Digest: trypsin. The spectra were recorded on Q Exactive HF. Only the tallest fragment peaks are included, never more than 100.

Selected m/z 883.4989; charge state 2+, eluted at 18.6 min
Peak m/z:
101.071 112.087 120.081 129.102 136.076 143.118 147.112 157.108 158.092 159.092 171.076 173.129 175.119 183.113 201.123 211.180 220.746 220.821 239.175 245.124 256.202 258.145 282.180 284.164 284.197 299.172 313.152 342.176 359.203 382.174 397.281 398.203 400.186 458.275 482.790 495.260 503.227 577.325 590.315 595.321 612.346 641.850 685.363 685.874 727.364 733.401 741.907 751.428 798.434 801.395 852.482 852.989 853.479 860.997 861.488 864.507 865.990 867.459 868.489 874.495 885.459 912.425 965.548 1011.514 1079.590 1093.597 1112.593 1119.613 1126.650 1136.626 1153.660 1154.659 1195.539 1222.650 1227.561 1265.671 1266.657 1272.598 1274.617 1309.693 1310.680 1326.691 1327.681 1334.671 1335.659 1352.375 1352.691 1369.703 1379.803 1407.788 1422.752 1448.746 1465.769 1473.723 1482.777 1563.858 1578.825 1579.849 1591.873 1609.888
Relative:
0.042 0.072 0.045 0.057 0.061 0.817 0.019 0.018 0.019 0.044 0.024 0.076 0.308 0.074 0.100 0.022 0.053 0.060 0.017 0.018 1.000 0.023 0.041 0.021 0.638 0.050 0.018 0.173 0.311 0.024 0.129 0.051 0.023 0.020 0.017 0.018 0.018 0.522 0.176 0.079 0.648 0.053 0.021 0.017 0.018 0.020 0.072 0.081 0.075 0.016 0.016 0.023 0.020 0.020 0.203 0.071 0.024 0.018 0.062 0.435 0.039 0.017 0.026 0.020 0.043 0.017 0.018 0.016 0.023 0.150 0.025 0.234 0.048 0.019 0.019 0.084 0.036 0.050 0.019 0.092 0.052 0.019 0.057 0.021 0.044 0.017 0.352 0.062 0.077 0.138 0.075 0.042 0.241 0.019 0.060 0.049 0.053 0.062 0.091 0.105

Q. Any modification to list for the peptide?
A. Affirmative: carbamidomethylation on the N-terminus.

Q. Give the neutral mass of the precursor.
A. Evaluating 2 × (m/z − 1.00728) gives 1764.983 Da.

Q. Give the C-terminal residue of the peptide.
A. Arginine (R)

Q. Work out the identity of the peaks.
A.
| m/z | ion |
|---|---|
| 175.119 | y1 |
| 359.203 | y3 |
| 458.275 | y4 |
| 612.346 | y6 |
| 1153.660 | y11 |
| 577.325 | y11 2+ |
| 641.850 | y12 2+ |
| 1369.703 | y13 |
| 685.363 | y13 2+ |
| 1482.777 | y14 |
| 741.907 | y14 2+ |
| 798.434 | y15 2+ |
| 284.197 | b2 |
| 397.281 | b3 |
| 885.459 | b8 |
| 1154.659 | b10 |
| 1407.788 | b13 |
| 1591.873 | b15 |
| 157.108 | y1-H2O |
| 158.092 | y1-NH3 |
| 245.124 | y2-NH3 |
| 342.176 | y3-NH3 |
| 595.321 | y6-NH3 |
| 751.428 | y7-NH3 |
| 864.507 | y8-NH3 |
| 965.548 | y9-NH3 |
| 482.790 | y9-H2O 2+ |
| 1079.590 | y10-NH3 |
| 1265.671 | y12-NH3 |
| 1352.691 | y13-NH3 |
| 1465.769 | y14-NH3 |
| 733.401 | y14-NH3 2+ |
| 867.459 | b8-H2O |
| 1136.626 | b10-H2O |
| 143.118 | a1 |
| 256.202 | a2 |
| 1126.650 | a10 |
| 1379.803 | a13 |
| 874.495 | parent-H2O 2+ |
| 173.129 | internal-IS-CO |
| 183.113 | internal-IS-H2O |
| 201.123 | internal-IS |
| 112.087 | R-NH3 immonium |

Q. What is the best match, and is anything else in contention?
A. (+57.02)-LLISEGNTLRPGVPSR [probable]

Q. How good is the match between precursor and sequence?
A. Taking 883.4996 as the calculated m/z, the error equals -0.8 ppm.

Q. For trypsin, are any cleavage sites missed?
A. No site was missed.

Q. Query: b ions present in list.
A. b2, b3, b8, b10, b13 and b15.